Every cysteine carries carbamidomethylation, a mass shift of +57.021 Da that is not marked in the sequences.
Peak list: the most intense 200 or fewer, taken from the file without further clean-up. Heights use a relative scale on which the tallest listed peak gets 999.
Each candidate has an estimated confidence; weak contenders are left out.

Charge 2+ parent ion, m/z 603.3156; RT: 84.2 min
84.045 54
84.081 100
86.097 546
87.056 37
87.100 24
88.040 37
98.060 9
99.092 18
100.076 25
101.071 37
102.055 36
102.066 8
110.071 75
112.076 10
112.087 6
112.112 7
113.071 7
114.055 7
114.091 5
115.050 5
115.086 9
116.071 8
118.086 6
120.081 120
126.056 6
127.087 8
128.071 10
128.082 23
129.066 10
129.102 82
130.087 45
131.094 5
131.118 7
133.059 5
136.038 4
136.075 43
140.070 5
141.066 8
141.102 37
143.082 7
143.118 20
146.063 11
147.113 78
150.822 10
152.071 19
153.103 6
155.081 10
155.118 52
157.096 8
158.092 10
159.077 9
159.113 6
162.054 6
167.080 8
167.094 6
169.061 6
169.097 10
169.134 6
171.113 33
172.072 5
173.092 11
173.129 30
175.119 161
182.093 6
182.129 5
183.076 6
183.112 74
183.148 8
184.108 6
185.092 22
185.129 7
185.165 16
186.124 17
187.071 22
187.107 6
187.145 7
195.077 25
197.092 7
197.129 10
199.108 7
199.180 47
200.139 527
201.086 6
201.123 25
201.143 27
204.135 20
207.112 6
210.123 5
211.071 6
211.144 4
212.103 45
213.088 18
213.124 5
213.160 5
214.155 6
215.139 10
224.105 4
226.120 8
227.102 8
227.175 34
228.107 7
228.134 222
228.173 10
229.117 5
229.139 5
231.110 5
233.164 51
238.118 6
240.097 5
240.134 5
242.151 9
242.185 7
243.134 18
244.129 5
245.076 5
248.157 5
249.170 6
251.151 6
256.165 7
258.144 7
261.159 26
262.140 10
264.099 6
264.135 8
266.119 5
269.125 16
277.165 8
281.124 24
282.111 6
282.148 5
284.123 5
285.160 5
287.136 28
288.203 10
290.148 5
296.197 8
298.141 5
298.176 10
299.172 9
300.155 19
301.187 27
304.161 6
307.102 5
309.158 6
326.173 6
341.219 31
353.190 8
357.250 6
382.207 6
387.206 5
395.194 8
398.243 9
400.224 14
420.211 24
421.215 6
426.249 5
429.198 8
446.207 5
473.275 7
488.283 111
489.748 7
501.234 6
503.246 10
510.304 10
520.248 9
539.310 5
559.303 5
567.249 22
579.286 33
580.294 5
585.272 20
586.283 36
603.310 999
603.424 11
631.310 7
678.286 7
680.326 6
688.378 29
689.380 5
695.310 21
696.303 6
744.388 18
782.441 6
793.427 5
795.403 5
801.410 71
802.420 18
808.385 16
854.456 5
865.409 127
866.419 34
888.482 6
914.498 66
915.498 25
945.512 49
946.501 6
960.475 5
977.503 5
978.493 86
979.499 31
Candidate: NIIGLQM[Oxidation]GTN[Deamidated]K
Confidence: almost certain, 98%
Could also be: none found
Molecular formula: C50H88N14O18S; Monoisotopic mass: 1204.6122 Da; Mass error: +3.7 ppm; Bonds covered: 8 of 10; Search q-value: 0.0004
Ions assigned: 603.310 is precursor++, 86.097 is L/I immonium, 200.139 is a2, 228.134 is b2, 865.409 is y8, 84.081 is K-NH3 immonium, 978.493 is y9, 129.102 is y1-H2O, 147.113 is y1, 801.410 is y8-CH4SO, 914.498 is y9-CH4SO, 84.045 is Q-NH3 immonium, 199.180 is internal II-CO, 130.087 is y1-NH3, 87.056 is a1, 101.071 is Q immonium, 227.175 is internal II, 866.419 is y8 M+1, 171.113 is internal IG, 979.499 is y9 M+1, 341.219 is b3, 201.143 is a2 M+1, 915.498 is y9-CH4SO M+1, 420.211 is y4, 87.100 is L/I immonium M+1, 567.249 is y5, 695.310 is y6, 143.118 is internal IG-CO, 744.388 is y7-CH4SO, 802.420 is y8-CH4SO M+1, 808.385 is y7, 503.246 is y5-CH4SO, 262.140 is y2, 242.151 is internal LQ, 398.243 is b4, 299.172 is internal GLQ, 159.077 is internal GT, 141.066 is internal GT-H2O, 489.748 is y9++, 678.286 is y6-NH3, 214.155 is internal LQ-CO, 421.215 is y4 M+1, 960.475 is y9-H2O, 284.123 is y5++, 446.207 is internal GLQM[Oxidation], 229.139 is b2 M+1, 244.129 is y2-H2O, 210.123 is b2-H2O

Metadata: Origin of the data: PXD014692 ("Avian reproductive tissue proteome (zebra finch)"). The sample material stems from Taeniopygia guttata. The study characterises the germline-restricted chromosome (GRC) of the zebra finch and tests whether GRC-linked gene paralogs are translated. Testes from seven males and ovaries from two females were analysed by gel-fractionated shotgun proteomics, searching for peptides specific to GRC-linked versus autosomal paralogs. Recorded for this sample: run type: fraction series; extract: RIPA buffer protein extract, SDS-PAGE in-gel tryptic digest. Digest: trypsin. Fragmentation was carried out by HCD, with Q Exactive as the instrument.